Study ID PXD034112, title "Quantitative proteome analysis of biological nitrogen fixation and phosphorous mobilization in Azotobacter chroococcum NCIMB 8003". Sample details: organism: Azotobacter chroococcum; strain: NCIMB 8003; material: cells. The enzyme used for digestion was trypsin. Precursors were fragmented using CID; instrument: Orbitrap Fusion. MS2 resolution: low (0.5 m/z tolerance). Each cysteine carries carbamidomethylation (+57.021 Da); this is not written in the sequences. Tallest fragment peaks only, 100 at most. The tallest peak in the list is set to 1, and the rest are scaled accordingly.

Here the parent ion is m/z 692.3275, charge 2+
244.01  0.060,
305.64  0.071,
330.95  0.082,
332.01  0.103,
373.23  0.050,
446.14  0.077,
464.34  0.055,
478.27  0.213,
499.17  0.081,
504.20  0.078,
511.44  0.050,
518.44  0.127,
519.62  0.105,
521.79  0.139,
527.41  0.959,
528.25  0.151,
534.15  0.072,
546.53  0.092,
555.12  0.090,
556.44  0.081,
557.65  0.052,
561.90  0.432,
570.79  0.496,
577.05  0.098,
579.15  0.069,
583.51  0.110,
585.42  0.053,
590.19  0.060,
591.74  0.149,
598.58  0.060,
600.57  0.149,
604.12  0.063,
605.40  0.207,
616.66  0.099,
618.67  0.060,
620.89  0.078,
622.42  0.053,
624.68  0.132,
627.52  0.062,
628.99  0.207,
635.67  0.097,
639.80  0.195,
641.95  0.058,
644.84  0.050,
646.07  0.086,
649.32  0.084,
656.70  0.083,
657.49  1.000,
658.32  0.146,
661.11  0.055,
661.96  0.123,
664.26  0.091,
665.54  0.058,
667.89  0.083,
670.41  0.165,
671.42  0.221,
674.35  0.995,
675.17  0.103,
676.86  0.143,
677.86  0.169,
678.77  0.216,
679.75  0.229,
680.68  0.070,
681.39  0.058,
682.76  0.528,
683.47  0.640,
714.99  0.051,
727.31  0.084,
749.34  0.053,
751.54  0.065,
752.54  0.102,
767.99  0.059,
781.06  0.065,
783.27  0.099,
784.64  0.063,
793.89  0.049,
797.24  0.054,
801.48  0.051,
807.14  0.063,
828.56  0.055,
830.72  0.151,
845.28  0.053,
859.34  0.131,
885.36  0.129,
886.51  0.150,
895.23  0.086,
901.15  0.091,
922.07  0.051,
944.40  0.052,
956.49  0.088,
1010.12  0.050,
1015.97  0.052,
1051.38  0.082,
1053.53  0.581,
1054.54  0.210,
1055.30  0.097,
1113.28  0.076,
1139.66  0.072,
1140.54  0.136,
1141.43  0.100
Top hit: GWSPATSSNYSAR, very high
Mods: none
Elemental formula: C59H86N18O21
Share of listed intensity explained: 30%
Ion assignments: y10²⁺ (527.41); prec-H2O²⁺ (683.47); y10 (1053.53); y11²⁺ (570.79); y11-H2O²⁺ (561.90); y4-H2O (478.27); y10 13C (1054.54); y11 (1140.54); y8 (885.36); y11 13C (1141.43); y9 (956.49); b3 (330.95); b10 (1051.38); b5 (499.17); b2 (244.01)